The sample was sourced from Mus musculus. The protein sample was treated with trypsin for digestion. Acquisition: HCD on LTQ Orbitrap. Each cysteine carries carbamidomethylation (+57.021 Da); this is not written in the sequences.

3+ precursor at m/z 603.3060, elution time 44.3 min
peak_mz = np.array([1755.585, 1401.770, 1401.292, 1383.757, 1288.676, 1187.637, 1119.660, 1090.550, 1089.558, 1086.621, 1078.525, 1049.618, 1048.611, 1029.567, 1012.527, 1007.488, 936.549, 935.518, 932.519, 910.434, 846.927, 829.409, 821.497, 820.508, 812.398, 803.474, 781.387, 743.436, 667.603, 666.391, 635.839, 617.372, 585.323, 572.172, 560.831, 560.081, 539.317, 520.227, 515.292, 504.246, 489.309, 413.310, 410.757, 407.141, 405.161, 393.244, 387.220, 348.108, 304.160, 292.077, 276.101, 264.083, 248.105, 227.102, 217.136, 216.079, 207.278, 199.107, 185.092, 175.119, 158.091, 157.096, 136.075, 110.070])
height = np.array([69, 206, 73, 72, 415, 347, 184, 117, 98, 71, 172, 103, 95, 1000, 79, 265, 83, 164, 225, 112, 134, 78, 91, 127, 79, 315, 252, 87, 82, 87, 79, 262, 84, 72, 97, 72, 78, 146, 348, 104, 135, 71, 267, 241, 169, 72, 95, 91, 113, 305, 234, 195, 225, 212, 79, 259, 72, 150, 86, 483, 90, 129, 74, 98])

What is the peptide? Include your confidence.
  [+28.0313]-SCMLTGTPESVQSAK[+28.0313]R	good, 90%

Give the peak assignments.
y1 +R at 175.119, y4 +SAK[+28.0313] at 489.309, y5 +Q at 617.372, y7 +SV at 803.474, y8 +E at 932.519, y9 +P at 1029.567, y9++ at 515.292, y11 +GT at 1187.637, y12 +T at 1288.676, y13 +L at 1401.770, y15++ +CM at 846.927, b2 +[+28.0313]-SC at 276.101, b3 +M at 407.141, b4 +L at 520.227, y1-NH3 at 158.091, y11-H2O++ at 585.323, y12-H2O++ at 635.839, y13-H2O at 1383.757, a2 at 248.105, internal TP at 199.107, internal PE at 227.102, internal CM-CO at 264.083, internal CM at 292.077, internal CML at 405.161

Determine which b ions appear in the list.
b2, b3 and b4.

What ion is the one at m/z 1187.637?
What appears at m/z 1187.637 is y11, namely the last 11 residues (GTPESVQSAKR), charge 1+.

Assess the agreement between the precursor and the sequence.
Against the calculated m/z of 603.3062, the error is -0.4 ppm.

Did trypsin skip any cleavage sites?
No, none.